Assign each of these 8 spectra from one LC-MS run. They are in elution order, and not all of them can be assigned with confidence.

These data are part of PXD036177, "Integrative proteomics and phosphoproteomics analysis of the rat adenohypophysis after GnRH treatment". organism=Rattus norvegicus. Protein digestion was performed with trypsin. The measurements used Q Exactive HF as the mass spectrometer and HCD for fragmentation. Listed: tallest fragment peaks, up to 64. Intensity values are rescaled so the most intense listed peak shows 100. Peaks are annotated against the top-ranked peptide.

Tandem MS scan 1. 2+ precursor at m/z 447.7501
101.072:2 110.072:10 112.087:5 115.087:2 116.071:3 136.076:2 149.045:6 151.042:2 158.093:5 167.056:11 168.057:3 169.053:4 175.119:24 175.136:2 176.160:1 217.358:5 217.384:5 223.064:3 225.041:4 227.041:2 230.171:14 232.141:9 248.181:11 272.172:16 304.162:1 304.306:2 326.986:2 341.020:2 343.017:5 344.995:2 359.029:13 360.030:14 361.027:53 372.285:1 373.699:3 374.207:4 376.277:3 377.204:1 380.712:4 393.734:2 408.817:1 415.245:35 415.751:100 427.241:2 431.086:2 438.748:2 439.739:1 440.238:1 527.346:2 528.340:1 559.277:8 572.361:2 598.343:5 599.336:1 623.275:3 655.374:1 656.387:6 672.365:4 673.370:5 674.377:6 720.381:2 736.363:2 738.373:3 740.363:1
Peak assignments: none made
Call: unidentified
Measured neutral mass: 893.486 Da

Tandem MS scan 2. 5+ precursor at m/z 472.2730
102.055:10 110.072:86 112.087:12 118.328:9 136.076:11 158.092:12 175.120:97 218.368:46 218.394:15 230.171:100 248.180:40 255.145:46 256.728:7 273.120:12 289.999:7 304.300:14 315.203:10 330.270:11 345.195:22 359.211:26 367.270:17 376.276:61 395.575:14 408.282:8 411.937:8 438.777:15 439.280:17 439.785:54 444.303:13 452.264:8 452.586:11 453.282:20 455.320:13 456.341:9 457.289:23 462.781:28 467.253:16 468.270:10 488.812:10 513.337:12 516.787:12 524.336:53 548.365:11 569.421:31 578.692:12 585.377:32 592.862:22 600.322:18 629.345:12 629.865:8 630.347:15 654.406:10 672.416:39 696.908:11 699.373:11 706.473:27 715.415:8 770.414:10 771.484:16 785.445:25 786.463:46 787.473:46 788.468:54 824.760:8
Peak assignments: none made
Call: unknown
Measured neutral mass: 2356.329 Da

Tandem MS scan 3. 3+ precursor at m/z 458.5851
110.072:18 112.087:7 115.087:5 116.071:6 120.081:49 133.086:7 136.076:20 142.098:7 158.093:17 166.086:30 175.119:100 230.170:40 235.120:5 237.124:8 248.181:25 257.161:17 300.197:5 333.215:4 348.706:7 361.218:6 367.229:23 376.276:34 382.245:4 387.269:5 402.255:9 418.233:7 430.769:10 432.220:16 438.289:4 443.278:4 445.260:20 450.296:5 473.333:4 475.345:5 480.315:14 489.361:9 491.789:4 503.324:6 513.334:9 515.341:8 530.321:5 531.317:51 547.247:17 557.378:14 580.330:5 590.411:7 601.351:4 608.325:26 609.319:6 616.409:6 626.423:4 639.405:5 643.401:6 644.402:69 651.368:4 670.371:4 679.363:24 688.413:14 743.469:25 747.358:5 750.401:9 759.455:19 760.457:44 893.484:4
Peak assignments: none made
Call: not identified
Measured neutral mass: 1372.733 Da

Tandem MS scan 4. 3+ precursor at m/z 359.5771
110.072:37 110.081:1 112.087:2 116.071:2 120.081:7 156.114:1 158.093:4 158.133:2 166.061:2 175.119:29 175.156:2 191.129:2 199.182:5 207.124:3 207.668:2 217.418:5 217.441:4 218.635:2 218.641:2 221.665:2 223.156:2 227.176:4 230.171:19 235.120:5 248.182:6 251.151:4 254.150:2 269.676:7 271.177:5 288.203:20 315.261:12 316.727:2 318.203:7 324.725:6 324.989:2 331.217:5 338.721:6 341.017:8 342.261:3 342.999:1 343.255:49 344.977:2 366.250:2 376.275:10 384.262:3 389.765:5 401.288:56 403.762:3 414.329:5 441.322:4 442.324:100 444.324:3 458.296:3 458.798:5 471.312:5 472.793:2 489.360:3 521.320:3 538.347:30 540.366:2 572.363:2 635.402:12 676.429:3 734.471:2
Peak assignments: imm(H) 110.072 | imm(R-17) 112.087 | y1-17 158.093 | y1 175.119 | internal LL-28 199.182 | internal PH-28 207.124 | internal HL-28 223.156 | internal LL 227.176 | cleaved tag 230.171 | internal PH 235.120 | internal HL 251.151 | y4(2+) 269.676 | y2-17 271.177 | y2 288.203 | a1 315.261 | y5(2+) 318.203 | b4(2+) 338.721 | b1 343.255 | y3-17 384.262 | y3 401.288 | a2 414.329 | b2 442.324 | y4-17 521.320 | y4 538.347 | y5 635.402 | b4 676.429 | y6 734.471
Call: [+229.1629]-IVPHLLR (confidence 0.95)
Measured neutral mass: 1075.709 Da; Order taken from the database: none

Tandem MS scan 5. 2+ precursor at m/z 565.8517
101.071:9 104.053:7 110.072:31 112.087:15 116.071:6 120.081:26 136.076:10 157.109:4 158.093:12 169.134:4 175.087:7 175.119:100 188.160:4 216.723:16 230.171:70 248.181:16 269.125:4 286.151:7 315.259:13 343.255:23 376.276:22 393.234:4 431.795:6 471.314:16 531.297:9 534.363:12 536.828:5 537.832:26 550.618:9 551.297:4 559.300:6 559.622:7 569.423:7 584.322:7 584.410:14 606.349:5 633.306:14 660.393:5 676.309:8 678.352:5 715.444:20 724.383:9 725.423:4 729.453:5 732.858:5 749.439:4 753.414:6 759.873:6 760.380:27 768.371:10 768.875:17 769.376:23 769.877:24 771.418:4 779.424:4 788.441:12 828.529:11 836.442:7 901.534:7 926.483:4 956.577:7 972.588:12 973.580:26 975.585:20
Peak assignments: imm(Q) 101.071 | imm(M) 104.053 | imm(R-17) 112.087 | y1-18 157.109 | y1-17 158.093 | y1 175.119 | cleaved tag 230.171 | y2-17 286.151 | a1 315.259 | b1 343.255 | b2 471.314 | y5 660.393 | b4 715.444 | y6-17 771.418 | y6 788.441 | b5 828.529 | b6 956.577
Call: [+229.1629]-LQIMLQR (confidence 0.55); else [+229.1629]-LQPFLQR (confidence 0.05)
More than one sequence is compatible with the scan.
Measured neutral mass: 1129.689 Da

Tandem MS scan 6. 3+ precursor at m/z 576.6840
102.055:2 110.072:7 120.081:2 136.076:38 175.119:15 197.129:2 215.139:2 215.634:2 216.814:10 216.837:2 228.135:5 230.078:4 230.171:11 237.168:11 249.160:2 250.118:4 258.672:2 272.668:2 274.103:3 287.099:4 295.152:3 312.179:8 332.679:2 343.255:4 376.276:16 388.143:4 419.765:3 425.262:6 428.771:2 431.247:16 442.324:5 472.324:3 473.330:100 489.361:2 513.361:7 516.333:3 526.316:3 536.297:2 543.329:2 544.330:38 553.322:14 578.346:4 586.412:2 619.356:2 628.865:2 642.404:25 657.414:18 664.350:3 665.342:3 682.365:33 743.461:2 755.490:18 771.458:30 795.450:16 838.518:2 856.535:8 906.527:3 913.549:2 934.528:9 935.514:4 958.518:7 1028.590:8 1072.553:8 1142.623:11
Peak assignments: imm(E) 102.055 | cleaved tag 230.171 | y2(2+) 237.168 | y1 376.276 | y2 473.330 | y8(2+) 578.346 | y3 586.412 | b6 913.549 | b7 1028.590 | b8 1142.623
Call: [+229.1629]-ETLLQVDNLPK[+229.1629] (confidence 0.50)
Measured neutral mass: 1727.030 Da
Apparently also in the isolation window: [+229.1629]-NSLINYLEQIHR, 3+, precursor 576.99. Ions: y1 175.119 | y2 312.179 | y3 425.262 | b2 431.247 | b3 544.330 | y4 553.322 | b4 657.414 | y5 682.365 | b5 771.458 | y6 795.450 | y8 1072.553

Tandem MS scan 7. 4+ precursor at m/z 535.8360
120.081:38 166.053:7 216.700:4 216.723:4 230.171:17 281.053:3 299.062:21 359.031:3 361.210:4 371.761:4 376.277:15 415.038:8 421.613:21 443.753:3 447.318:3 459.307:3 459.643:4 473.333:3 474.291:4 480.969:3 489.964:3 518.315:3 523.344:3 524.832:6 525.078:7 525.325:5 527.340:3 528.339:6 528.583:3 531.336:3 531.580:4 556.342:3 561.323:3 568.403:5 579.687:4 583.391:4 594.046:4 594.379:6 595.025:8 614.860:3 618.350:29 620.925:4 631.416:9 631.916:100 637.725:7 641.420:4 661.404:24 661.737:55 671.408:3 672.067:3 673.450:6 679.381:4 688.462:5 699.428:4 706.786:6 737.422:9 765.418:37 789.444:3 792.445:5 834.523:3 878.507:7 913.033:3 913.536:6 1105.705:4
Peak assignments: cleaved tag 230.171 | b1 361.210 | y1 376.277 | b2 474.291 | y8(3+) 527.340 | p-18(4+) 531.336 | p-17(4+) 531.580 | y9(3+) 556.342 | b3 561.323 | y10(3+) 594.046 | y10(3+)+i 594.379
Call: [+229.1629]-MISTTSK[+229.1629]EAK[+229.1629]K[+229.1629] (confidence 0.25)
Measured neutral mass: 2139.315 Da

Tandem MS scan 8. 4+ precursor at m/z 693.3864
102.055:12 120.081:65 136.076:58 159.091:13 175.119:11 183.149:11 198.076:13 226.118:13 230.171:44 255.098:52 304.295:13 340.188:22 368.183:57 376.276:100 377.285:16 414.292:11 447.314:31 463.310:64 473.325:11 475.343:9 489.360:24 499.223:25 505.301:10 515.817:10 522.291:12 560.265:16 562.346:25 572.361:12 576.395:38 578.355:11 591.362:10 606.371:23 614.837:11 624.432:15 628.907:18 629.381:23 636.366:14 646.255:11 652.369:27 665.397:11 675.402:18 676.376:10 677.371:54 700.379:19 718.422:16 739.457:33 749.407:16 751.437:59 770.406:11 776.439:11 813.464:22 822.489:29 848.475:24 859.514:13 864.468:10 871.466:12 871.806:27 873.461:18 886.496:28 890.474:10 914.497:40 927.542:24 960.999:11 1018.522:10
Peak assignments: imm(E) 102.055 | imm(F) 120.081 | imm(Y) 136.076 | y1 175.119 | cleaved tag 230.171 | y9(2+) 522.291 | y5 560.265 | b8(2+) 718.422 | b10(2+) 864.468
Call: [+229.1629]-VC[+57.0215]TFK[+229.1629]ELVYETIRLPGC[+57.0215]AR (confidence 0.30)
Measured neutral mass: 2769.516 Da
Apparently also in the isolation window: [+229.1629]-GFAFVYFENVDDAK[+229.1629], 3+, precursor 694.03. Ions: y1 376.276 | y2 447.314 | b4 652.369 | b5 751.437 | y5 776.439 | y6 890.474 | b6 914.497